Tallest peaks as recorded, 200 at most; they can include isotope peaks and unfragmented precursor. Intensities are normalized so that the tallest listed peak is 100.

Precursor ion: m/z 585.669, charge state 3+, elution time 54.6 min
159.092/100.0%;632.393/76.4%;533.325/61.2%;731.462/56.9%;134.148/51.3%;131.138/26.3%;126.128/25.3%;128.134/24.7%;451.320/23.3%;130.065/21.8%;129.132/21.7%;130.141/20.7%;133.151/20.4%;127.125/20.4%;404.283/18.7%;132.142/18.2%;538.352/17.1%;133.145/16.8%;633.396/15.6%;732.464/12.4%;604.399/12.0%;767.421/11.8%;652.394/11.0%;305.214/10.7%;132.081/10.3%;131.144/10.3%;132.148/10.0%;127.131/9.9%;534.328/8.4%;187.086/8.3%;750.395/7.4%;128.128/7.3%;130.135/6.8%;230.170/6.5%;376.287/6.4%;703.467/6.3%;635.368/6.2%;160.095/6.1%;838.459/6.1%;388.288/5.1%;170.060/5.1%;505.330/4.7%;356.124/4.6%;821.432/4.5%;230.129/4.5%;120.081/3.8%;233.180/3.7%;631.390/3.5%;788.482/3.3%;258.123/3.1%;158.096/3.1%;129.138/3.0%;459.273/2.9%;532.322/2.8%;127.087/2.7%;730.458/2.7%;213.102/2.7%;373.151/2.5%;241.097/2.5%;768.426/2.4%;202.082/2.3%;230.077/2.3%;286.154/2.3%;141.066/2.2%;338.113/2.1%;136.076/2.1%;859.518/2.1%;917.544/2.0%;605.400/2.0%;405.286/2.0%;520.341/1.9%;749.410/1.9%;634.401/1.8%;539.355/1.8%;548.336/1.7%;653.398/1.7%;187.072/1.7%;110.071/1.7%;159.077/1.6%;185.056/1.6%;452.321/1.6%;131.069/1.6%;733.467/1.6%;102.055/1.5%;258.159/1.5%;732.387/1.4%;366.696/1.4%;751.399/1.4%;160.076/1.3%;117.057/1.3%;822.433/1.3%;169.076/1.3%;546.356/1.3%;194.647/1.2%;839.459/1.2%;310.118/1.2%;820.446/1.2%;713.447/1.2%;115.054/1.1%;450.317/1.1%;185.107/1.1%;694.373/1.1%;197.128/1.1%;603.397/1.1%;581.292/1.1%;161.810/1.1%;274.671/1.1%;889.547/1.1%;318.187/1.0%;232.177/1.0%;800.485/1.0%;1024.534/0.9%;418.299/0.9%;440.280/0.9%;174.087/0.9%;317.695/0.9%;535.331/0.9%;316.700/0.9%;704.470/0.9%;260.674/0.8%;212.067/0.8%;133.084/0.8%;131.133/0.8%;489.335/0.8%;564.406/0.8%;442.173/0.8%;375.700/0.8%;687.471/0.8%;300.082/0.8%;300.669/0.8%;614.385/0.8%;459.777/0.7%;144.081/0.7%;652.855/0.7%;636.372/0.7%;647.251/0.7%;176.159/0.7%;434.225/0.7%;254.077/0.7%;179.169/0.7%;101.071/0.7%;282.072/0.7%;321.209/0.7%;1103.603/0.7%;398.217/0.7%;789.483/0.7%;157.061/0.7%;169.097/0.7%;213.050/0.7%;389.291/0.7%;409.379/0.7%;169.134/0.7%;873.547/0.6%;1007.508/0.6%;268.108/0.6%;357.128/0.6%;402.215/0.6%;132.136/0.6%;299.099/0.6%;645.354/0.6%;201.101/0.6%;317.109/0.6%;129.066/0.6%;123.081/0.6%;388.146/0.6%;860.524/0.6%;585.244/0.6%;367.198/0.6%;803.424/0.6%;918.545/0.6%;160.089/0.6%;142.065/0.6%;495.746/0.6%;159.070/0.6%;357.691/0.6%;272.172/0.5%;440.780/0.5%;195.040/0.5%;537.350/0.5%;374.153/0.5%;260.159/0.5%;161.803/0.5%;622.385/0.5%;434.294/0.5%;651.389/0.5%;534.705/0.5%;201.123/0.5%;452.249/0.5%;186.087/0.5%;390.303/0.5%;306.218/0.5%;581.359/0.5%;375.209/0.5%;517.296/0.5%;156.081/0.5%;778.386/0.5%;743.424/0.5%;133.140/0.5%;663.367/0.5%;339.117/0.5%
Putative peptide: (tmtpro)-VEVVWADNSK(tmtpro), probability 0.99
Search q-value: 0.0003
Source protein: (E3-independent) E2 ubiquitin-conjugating enzyme (UBE2O, Q9C0C9)
Position in protein: 690-699
Species: Homo sapiens
Observed mass: 1753.985 Da
Stretches of unproven order: none
Annotated peaks: 102.055 = immonium E, 126.128 = reporter ion, 127.125 = reporter ion, 127.131 = reporter ion, 128.128 = reporter ion, 128.134 = reporter ion, 129.132 = reporter ion, 129.138 = reporter ion, 130.135 = reporter ion, 130.141 = reporter ion, 131.133 = reporter ion, 131.138 = reporter ion, 131.144 = reporter ion, 132.136 = reporter ion, 132.142 = reporter ion, 132.148 = reporter ion, 133.140 = reporter ion, 133.145 = reporter ion, 133.151 = reporter ion, 134.148 = reporter ion, 159.077 = internal AD-CO, 159.092 = immonium W, 160.095 = immonium W iso1, 174.087 = internal NS-CO, 187.072 = internal AD, 202.082 = internal NS, 230.077 = internal DN, 230.129 = internal WA-CO, 258.123 = internal WA, 258.159 = internal VW-CO, 260.674 = y2-H2O++, 286.154 = internal VW, 299.099 = internal DNS-H2O, 305.214 = whole tag, 306.218 = whole tag iso1, 317.109 = internal DNS, 317.695 = y3-H2O++, 318.187 = y3-NH3++, 373.151 = internal WAD, 374.153 = internal WAD iso1, 375.209 = y4-H2O++, 375.700 = y4-NH3++, 376.287 = a1, 388.146 = internal ADNS, 404.283 = b1, 405.286 = b1 iso1, 434.294 = y1-NH3, 451.320 = y1, 452.321 = y1 iso1, 505.330 = a2, 520.341 = y2-H2O, 533.325 = b2, 534.328 = b2 iso1, 535.331 = b2 iso2, 538.352 = y2, 539.355 = y2 iso1, 604.399 = a3, 605.400 = a3 iso1, 614.385 = b3-H2O, 632.393 = b3, 633.396 = b3 iso1, 634.401 = b3 iso2, 635.368 = y3-NH3, 636.372 = y3-NH3 iso1, 652.394 = y3, 653.398 = y3 iso1, 703.467 = a4, 704.470 = a4 iso1, 713.447 = b4-H2O, 731.462 = b4, 732.464 = b4 iso1, 733.467 = b4 iso2, 749.410 = y4-H2O, 750.395 = y4-NH3, 751.399 = y4-NH3 iso1, 767.421 = y4, 768.426 = y4 iso1, 820.446 = y5-H2O, 821.432 = y5-NH3, 822.433 = y5-NH3 iso1, 838.459 = y5, 839.459 = y5 iso1, 889.547 = a5, 917.544 = b5, 918.545 = b5 iso1, 1007.508 = y6-NH3, 1024.534 = y6, 1103.603 = b7

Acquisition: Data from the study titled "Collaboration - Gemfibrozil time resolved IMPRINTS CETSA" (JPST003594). The sample comes from Homo sapiens. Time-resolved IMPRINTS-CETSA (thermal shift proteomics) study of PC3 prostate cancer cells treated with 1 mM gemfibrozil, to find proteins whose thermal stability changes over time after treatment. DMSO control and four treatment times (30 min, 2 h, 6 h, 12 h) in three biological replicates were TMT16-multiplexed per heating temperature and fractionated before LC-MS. The sample: strain: PC3; fraction: 12. Digestion protease: trypsin. Spectra from Q Exactive, fragmentation method HCD.